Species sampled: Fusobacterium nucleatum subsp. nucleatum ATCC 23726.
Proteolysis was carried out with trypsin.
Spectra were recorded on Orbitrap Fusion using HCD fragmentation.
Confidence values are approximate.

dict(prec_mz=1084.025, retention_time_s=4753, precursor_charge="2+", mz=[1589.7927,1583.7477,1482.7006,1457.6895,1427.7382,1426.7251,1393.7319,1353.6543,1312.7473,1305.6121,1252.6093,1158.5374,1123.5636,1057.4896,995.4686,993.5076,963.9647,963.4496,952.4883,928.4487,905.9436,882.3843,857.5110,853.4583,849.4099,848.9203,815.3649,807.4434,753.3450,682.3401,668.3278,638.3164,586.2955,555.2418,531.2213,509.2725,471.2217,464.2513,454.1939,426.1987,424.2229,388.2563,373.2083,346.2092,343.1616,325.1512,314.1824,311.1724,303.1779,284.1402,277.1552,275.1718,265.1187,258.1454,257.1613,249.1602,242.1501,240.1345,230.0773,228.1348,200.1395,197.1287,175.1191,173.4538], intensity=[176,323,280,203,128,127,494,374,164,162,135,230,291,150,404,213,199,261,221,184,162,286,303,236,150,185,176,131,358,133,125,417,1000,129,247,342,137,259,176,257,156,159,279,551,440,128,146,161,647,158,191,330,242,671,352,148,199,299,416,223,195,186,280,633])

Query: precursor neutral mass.
2166.035 Da, the result of (m/z minus 1.00728) times 2.

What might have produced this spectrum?
GALDNLTETEKLEDEYAQK (almost certain)

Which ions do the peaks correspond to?
258.1454,y2-NH3
346.2092,y3
343.1616,int LDN
638.3164,y5
995.4686,y8
1353.6543,y11
753.3450,y6
257.1613,y2-H2O
509.2725,y4
275.1718,y2
1583.7477,y13
1123.5636,y9
882.3843,y7
1482.7006,y12
963.4496,y16^2
242.1501,b3
848.9203,y14^2
454.1939,b5-NH3
905.9436,y15^2
471.2217,b5
1252.6093,y10
668.3278,b7-NH3

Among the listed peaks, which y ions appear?
y2, y3, y4, y5, y6, y7, y8, y9, y10, y11, y12, y13, y14, y15 and y16.

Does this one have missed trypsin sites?
Missed cleavages: 1; C-terminal to K11.

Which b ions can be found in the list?
b3 and b5.